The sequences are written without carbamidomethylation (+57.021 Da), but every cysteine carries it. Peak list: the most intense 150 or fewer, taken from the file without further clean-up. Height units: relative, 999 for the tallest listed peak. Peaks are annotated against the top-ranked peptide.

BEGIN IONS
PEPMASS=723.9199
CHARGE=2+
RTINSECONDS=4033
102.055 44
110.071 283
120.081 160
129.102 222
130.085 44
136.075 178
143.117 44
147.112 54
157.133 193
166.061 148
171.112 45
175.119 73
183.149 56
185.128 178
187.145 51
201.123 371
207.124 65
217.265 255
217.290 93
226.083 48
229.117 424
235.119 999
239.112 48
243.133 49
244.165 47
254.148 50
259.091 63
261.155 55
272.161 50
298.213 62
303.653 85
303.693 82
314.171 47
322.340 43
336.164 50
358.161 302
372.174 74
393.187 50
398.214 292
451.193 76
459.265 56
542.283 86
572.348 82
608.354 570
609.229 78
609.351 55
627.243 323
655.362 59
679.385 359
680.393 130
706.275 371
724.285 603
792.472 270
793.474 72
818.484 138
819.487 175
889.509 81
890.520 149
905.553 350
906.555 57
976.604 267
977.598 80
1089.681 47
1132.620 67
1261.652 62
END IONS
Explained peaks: y1 = 147.11; y2 = 261.16; y3 = 398.21; y5 = 608.35; y6 = 679.39; y7 = 792.47; y8 = 905.55; y9 = 976.60; y10 = 1089.68; b2 = 229.12; b3 = 358.16; b5 = 542.28; b6 = 655.36; y1-H2O = 129.10; y1-NH3 = 130.09; a2 = 201.12; LA-CO internal = 157.13; LA internal = 185.13; EL internal = 243.13; EE internal = 259.09; LAL internal = 298.21; ELA internal = 314.17; EEL internal = 372.17; Imm-E = 102.06; Imm-H = 110.07; y6+i = 680.39; y7+i = 793.47; y8+i = 906.56; y9+i = 977.60
Call: VEELALLAPLHNK
Confidence: 0.99
Lower-ranked matches: none
Mods: none | Elemental formula: C66H111N17O19 | Calculated mass: 1445.8242 Da | Mass error: +0.7 ppm | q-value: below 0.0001 | Observed mass: 1445.825 Da | Residues the ladder does not order: V1-E2, P9-L10

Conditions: Source species: Streptococcus mutans serotype C. Experimental condition: material: cytoplasmic membrane; medium: Terleckyj defined medium; genotype: wild type. The proteins had been digested by trypsin. Source instrument: Q Exactive HF.